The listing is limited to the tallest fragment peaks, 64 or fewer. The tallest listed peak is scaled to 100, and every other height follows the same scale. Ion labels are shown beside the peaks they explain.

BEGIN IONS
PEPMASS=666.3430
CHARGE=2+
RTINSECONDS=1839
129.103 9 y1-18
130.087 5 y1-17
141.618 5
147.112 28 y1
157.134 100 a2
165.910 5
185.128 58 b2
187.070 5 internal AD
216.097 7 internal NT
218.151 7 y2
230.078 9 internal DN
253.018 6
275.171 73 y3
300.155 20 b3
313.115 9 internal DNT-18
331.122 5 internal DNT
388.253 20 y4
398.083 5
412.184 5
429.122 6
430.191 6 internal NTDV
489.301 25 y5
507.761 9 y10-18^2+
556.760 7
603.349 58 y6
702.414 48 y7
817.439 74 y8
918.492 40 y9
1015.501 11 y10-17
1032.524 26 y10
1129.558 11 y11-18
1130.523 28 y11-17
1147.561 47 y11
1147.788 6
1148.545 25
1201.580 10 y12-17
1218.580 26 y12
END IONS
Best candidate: LADNTDVNTIGAK
Match probability: 99%
Molecular formula: C55H94N16O22
Calculated mass: 1330.6729 Da
Precursor error: -1.1 ppm
Bond coverage: 12 of 12
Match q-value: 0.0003
Protein match: General stress protein (BKP66_18175, A0A0D7XRG5)
Position in protein: 44-56
Precursor neutral mass: 1330.671 Da
Order taken from the database: none

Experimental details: Source organism: Bacillus amyloliquefaciens. The enzyme used for digestion was trypsin. The data come from Q Exactive.